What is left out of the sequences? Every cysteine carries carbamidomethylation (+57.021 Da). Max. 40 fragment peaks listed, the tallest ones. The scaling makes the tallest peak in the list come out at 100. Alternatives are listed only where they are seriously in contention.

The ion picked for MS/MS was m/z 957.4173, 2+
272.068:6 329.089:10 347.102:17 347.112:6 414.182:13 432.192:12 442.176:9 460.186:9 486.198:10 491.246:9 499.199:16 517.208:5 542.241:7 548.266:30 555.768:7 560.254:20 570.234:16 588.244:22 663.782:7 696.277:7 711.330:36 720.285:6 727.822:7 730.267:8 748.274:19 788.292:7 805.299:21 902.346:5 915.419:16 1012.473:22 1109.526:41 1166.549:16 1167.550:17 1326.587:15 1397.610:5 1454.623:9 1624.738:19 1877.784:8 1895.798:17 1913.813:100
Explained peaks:
- 491.246: y4
- 548.266: y5
- 711.330: y6
- 915.419: y8
- 1012.473: y9
- 1109.526: y10
- 1166.549: y11
- 1326.587: y12
- 1397.610: y13
- 1454.623: y14
- 727.822: y14++
- 1624.738: y16
- 347.102: b3
- 460.186: b4
- 517.208: b5
- 588.244: b6
- 748.274: b7
- 805.299: b8
- 902.346: b9
- 272.068: b2-H2O
- 329.089: b3-H2O
- 442.176: b4-H2O
- 499.199: b5-H2O
- 570.234: b6-H2O
- 730.267: b7-H2O
- 432.192: a4
- 1913.813: parent
- 1167.550: y11 iso1
Ranked matches: {"ECGLGACGPPGFYGTQDK": "99%"}
Modifications: only the fixed ones | Chemical formula: C81H120N22O28S2 | Calculated mass: 1912.8084 Da | Matched intensity: 82% | Protein: Serine palmitoyltransferase 1 (lcb1, O59682) | Residues: 156-173 | Species: Schizosaccharomyces pombe | Neutral mass: 1912.820 Da

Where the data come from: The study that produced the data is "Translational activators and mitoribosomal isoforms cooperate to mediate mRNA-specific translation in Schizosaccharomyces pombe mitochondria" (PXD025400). This one is from Schizosaccharomyces pombe 927. Sample details: material: mitochondria; extract: anti-cMyc immunoprecipitate. Digestion: trypsin. Which instrument? timsTOF Pro.